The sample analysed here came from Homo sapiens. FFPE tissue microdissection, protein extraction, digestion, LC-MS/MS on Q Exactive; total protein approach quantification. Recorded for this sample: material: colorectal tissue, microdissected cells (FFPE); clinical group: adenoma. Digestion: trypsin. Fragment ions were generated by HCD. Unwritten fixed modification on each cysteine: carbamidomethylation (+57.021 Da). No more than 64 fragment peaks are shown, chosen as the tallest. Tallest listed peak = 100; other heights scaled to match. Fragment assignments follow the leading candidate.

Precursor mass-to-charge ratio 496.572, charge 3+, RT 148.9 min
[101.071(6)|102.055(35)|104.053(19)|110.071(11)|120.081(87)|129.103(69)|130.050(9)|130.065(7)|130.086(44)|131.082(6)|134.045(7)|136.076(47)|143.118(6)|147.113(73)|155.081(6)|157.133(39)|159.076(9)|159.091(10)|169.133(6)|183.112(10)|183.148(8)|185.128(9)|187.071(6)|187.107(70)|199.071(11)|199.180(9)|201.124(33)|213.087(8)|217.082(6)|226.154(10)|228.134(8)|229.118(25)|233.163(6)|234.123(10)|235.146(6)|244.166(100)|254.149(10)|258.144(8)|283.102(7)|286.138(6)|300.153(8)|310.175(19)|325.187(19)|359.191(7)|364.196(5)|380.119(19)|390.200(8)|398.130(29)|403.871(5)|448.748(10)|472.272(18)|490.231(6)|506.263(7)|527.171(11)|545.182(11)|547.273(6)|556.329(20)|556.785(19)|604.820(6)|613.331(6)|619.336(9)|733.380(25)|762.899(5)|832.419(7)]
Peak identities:
* 102.055 = a1
* 120.081 = immonium F
* 129.103 = y1-H2O
* 130.086 = y1-NH3
* 147.113 = y1
* 159.076 = a2
* 187.071 = b2
* 201.124 = int LD-CO
* 213.087 = int DP
* 226.154 = y2-H2O
* 228.134 = int LN
* 229.118 = int LD
* 244.166 = y2
* 283.102 = b4-H2O
* 310.175 = y5++
* 325.187 = int PLN
* 359.191 = y3
* 398.130 = b5-H2O
* 472.272 = y4
* 490.231 = int NFLD
* 527.171 = b6-H2O
* 545.182 = b6
* 619.336 = y5
* 733.380 = y6
Ranking:
1) EGGGDEPLNFLDPK, probability 99%
Molecular formula: C65H98N16O24
Theoretical neutral mass: 1486.6940 Da
Explained intensity: 58%
Bonds covered: 8 of 13
Protein's organism: Homo sapiens